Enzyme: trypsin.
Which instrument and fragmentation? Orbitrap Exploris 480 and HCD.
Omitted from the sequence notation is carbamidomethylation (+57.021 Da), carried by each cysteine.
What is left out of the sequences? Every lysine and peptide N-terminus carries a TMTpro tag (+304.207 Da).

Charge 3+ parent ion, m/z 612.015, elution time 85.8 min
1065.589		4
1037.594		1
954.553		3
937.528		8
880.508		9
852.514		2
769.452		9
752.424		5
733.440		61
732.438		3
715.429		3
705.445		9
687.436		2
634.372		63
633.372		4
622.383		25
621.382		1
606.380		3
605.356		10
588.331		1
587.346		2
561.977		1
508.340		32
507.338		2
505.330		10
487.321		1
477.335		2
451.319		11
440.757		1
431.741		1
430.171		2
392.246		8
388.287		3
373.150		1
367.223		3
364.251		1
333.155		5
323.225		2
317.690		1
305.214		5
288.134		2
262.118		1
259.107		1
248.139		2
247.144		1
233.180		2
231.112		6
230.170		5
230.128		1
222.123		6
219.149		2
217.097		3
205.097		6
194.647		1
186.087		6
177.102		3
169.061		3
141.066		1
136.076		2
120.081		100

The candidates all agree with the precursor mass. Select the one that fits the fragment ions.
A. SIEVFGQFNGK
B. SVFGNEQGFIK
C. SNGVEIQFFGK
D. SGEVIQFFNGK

SIEVFGQFNGK, option A. b and y ions matched to peaks: 11 for A, 2 for B, 3 for C and 6 for D.

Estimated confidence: firm, 99%
Peak labels: 120.081 [imm. F]; 177.102 [int FG-CO]; 186.087 [int GQ]; 205.097 [int FG]; 219.149 [int VF-CO]; 247.144 [int VF]; 262.118 [int FN]; 305.214 [tag ion]; 333.155 [int FGQ]; 364.251 [a1]; 392.246 [b1]; 451.319 [y1]; 477.335 [a2]; 487.321 [b2-H2O]; 505.330 [b2]; 508.340 [y2]; 605.356 [y3-NH3]; 606.380 [a3]; 622.383 [y3]; 634.372 [b3]; 705.445 [a4]; 715.429 [b4-H2O]; 733.440 [b4]; 752.424 [y4-NH3]; 769.452 [y4]; 852.514 [a5]; 880.508 [b5]; 937.528 [b6]; 1037.594 [a7]; 1065.589 [b7]